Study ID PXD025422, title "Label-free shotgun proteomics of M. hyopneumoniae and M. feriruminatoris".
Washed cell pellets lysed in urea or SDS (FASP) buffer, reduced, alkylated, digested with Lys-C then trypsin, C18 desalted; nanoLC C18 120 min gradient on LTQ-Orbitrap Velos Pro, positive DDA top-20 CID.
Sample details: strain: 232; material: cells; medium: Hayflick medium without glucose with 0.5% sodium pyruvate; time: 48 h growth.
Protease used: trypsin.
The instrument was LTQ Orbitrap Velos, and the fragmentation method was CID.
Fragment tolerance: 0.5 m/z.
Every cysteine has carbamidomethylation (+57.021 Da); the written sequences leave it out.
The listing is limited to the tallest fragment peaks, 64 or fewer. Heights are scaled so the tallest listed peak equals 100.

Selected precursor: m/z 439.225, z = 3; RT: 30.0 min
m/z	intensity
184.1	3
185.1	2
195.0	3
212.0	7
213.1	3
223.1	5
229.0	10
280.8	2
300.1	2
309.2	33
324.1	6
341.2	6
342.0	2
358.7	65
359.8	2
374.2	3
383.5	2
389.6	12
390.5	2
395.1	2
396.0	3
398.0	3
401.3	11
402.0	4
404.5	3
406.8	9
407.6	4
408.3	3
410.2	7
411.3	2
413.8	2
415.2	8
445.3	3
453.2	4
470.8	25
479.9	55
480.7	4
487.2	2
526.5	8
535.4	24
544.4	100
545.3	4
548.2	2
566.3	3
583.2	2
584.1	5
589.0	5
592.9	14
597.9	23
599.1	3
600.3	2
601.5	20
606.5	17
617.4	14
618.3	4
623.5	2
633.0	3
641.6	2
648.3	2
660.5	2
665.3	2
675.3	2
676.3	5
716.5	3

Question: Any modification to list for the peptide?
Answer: No, none to report.

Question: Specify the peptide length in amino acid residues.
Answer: 12 residues in total.

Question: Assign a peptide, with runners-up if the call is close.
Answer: NNEEIVGDAAKR 0.99

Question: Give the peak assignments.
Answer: 229.0 b2, 309.2 y6++, 358.7 y7++, 374.2 y3, 401.3 y11+++, 445.3 y4, 470.8 y9-H2O++, 479.9 y9++, 535.4 y10-H2O++, 544.4 y10++, 601.5 y11++, 617.4 y6, 618.3 y6 M+1, 716.5 y7